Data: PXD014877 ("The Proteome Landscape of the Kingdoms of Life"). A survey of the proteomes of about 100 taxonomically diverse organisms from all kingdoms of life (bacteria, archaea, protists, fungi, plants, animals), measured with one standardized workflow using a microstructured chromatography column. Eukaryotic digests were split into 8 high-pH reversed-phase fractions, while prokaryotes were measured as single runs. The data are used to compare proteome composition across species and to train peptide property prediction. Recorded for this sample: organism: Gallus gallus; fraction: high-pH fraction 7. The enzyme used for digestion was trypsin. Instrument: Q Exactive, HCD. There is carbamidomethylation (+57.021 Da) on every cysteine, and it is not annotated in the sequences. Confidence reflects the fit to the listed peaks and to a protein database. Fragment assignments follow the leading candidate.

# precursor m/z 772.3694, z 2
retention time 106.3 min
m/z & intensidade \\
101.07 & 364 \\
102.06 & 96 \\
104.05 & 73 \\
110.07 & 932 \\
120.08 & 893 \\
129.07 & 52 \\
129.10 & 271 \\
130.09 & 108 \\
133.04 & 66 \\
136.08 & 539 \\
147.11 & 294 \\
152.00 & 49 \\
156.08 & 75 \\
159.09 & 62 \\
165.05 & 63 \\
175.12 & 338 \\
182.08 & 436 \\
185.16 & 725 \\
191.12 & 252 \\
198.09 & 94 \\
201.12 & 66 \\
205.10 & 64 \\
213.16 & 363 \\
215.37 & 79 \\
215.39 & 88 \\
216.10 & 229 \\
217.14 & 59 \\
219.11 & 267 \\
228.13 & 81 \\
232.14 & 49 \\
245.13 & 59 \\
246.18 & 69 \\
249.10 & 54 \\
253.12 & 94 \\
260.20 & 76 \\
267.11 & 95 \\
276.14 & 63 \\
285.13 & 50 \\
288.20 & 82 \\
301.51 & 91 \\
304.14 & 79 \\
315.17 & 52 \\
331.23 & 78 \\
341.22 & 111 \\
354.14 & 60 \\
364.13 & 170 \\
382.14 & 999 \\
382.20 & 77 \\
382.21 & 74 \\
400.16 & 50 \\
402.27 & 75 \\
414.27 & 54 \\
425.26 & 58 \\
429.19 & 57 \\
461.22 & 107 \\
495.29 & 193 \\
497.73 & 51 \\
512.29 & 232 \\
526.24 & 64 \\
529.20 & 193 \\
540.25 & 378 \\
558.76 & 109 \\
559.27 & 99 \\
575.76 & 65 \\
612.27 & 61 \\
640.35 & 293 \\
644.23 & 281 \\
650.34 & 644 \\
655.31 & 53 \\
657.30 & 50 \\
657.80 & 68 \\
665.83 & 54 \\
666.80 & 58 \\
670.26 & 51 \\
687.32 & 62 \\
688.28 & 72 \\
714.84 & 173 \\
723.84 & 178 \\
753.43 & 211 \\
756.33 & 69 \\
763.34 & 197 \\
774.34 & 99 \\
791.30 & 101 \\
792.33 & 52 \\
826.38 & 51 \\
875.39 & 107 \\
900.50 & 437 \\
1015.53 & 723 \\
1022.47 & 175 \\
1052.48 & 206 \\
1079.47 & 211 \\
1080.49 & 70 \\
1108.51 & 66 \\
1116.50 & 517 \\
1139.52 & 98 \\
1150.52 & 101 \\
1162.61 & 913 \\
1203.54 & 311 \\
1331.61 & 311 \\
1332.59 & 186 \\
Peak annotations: 382.14 (b(3)) | 110.07 (Imm-H) | 1162.61 (y(9)) | 120.08 (Imm-F) | 1015.53 (y(8)) | 650.34 (y(10) 2+) | 900.50 (y(7)) | 101.07 (Imm-Q) | 175.12 (y(1)) | 640.35 (y(5)) | 644.23 (b(5)) | 512.29 (y(4)) | 216.10 (int(QS)) | 753.43 (y(6)) | 529.20 (b(4)) | 364.13 (b(3)-H2O) | 791.30 (b(6)) | 102.06 (Imm-E) | 267.11 (int(EH)) | 198.09 (int(QS-H2O)) | 288.20 (y(2)) | 354.14 (a(3)) | 425.26 (y(3)) | 249.10 (int(EH-H2O)) | 400.16 (int(HFD))
Candidate: DEHFDFIQSHIR
Match probability: 95%
Mods: none; Chemical formula: C69H98N20O21; Calculated monoisotopic mass: 1542.7215 Da; Error: +1.8 ppm; Matched intensity: 46%; Observed mass: 1542.724 Da; Stretches of unproven order: D1-E2